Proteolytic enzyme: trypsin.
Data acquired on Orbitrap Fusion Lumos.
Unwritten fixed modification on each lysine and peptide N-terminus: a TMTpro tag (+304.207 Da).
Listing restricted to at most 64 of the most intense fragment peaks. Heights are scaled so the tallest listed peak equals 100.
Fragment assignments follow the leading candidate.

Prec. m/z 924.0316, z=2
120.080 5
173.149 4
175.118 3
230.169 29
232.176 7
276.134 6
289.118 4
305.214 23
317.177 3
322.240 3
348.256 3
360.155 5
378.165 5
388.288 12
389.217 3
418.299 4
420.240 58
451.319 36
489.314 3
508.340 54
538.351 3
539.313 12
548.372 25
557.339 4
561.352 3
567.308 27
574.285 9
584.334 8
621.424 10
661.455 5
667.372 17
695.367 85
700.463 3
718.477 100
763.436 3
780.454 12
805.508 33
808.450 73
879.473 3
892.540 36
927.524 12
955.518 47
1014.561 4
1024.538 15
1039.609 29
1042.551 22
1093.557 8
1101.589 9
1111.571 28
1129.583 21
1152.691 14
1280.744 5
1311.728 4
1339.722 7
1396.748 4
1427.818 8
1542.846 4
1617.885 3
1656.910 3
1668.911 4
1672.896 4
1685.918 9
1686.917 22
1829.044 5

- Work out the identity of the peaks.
  451.319 [y1], 508.340 [y2], 621.424 [y3], 718.477 [y4], 805.508 [y5], 892.540 [y6], 1039.609 [y7], 1152.691 [y8], 1280.744 [y9], 1427.818 [y10], 420.240 [b1], 567.308 [b2], 695.367 [b3], 808.450 [b4], 955.518 [b5], 1042.551 [b6], 1129.583 [b7], 1339.722 [b9], 1396.748 [b10], 700.463 [y4-H2O], 1024.538 [b6-H2O], 1111.571 [b7-H2O], 539.313 [a2], 667.372 [a3], 780.454 [a4], 927.524 [a5], 1014.561 [a6], 1101.589 [a7], 1311.728 [a9], 276.134 [internal FQ], 389.217 [internal FQL], 120.080 [imm. F], 305.214 [cleaved tag]

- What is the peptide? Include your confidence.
  DFQLFSSPLGK
Estimated probability: 0.99

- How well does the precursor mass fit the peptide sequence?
  Theoretical m/z 924.0316; mass error 0.0 ppm.